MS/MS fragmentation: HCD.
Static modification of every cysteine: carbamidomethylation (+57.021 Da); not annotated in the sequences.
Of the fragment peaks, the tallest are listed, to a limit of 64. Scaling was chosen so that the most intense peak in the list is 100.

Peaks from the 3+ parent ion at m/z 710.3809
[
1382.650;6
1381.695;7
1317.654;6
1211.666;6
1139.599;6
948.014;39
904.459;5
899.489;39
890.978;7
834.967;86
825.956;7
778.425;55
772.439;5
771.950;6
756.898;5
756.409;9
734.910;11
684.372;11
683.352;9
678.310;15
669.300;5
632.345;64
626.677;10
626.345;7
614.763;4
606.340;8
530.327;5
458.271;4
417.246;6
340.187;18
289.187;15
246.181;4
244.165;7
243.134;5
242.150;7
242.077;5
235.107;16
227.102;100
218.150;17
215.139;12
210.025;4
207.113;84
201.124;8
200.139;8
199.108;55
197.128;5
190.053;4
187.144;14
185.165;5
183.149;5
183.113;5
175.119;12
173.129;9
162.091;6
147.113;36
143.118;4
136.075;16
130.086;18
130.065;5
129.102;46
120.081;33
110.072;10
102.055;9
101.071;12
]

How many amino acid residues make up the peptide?
Residue count: 20.

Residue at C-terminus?
Lysine, written K.

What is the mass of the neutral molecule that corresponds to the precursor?
The value is 2128.121 Da, the product of (m/z − 1.00728) and 3.

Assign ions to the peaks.
ion	m/z
immonium Q	101.071
immonium E	102.055
immonium F	120.081
y1-H2O	129.102
y1-NH3	130.086
y1	147.113
int. PE-CO	199.108
y2-H2O	200.139
y2-NH3	201.124
a2	207.113
int. EI-CO	215.139
y2	218.150
int. PE	227.102
b2	235.107
int. LQ	242.150
int. EI	243.134
y3	289.187
int. PEI	340.187
y4	417.246
int. ISTR	458.271
y5	530.327
y12 2+	606.340
y18 3+	632.345
int. PEISTR	684.372
y14 2+	734.910
y15 2+	778.425
y16-H2O 2+	825.956
y16 2+	834.967
y17-NH3 2+	890.978
y17 2+	899.489
y18 2+	948.014
y12	1211.666

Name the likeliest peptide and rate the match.
SFPEISTRPPLGSTELQAAK
Reliability: 99%